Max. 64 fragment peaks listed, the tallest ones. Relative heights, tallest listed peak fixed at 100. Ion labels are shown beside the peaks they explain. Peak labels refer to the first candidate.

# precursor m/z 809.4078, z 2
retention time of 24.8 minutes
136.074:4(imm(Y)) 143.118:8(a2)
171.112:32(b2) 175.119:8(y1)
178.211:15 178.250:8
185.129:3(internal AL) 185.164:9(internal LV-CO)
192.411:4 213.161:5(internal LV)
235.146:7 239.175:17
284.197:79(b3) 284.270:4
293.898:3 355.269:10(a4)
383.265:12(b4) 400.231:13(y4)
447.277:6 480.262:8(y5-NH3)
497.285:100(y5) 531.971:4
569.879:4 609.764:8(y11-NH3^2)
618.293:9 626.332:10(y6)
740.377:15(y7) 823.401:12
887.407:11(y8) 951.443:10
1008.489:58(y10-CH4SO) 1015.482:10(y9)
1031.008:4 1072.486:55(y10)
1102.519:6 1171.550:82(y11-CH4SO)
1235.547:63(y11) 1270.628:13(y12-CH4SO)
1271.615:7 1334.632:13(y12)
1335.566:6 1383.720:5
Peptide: VALVYGQM(+15.99)NEPPGAR
Conf.: firm, 99%
Molecular formula: C70H112N20O22S | Error: +1.8 ppm | Bonds covered: 11 of 14 | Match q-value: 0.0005 | Residues the ladder does not order: V1-A2, P12-A14

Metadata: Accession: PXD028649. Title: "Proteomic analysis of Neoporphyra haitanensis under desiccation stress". Sample species: Pyropia haitanensis. Enzyme: trypsin. Precursors were fragmented using HCD; instrument: Orbitrap Fusion Lumos.